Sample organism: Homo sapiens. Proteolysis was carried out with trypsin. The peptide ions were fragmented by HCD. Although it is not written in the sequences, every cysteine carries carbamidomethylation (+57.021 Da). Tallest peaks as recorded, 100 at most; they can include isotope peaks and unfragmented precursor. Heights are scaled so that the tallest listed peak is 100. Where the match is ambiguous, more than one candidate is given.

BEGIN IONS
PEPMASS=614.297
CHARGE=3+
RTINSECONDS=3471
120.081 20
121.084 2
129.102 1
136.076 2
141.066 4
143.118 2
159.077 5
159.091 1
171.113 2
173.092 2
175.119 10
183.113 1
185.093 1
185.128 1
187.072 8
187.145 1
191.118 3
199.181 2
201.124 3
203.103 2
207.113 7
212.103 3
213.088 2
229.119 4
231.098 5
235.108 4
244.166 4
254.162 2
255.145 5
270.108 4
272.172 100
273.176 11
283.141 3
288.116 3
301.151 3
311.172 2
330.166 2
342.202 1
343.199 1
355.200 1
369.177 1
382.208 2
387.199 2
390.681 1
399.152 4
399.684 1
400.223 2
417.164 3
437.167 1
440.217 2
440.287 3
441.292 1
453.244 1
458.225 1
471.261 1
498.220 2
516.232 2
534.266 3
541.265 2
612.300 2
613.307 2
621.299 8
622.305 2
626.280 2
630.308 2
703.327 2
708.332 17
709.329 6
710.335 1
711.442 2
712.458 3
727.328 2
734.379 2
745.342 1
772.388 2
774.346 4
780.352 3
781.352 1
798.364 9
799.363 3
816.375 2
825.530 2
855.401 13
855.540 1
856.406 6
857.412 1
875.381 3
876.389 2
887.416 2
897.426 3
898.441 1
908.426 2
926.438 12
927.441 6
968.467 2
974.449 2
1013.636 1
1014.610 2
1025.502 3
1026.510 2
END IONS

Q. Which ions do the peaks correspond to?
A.
120.081 Imm-F
121.084 Imm-F M+1
143.118 AV-CO internal
159.077 a2
171.113 AV internal
173.092 AT internal
175.119 y1
185.093 DP-CO internal
187.072 b2
201.124 EV-CO internal
203.103 ET-CO internal
207.113 FS-CO internal
213.088 DP internal
229.119 EV internal
231.098 ET internal
235.108 FS internal
254.162 y2-H2O
255.145 y2-NH3
270.108 b3-H2O
272.172 y2
273.176 y2 M+1
288.116 b3
301.151 GATA internal
330.166 TEV internal
343.199 ATAV internal
387.199 y3
399.152 b4-H2O
417.164 b4
437.167 SSFD internal
498.220 b5-H2O
516.232 b5
534.266 y4
621.299 y5
622.305 y5 M+1
626.280 b7-H2O
708.332 y6
709.329 y6 M+1
710.335 y6 M+2
727.328 b8-H2O
745.342 b8
798.364 b9-H2O
799.363 b9-H2O M+1
816.375 b9
855.401 y7
856.406 y7 M+1
857.412 y7 M+2
897.426 b10-H2O
908.426 y8-H2O
926.438 y8
927.441 y8 M+1
968.467 b11-H2O
1025.502 y9
1026.510 y9 M+1

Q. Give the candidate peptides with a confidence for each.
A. GETEVGATAVAFSSFDPR (confident, 99%)

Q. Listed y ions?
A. y1, y2, y3, y4, y5, y6, y7, y8 and y9.

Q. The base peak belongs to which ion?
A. m/z 272.172, ion y2, the last 2 residues (PR), charge 1+.

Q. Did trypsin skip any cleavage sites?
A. Count: 0.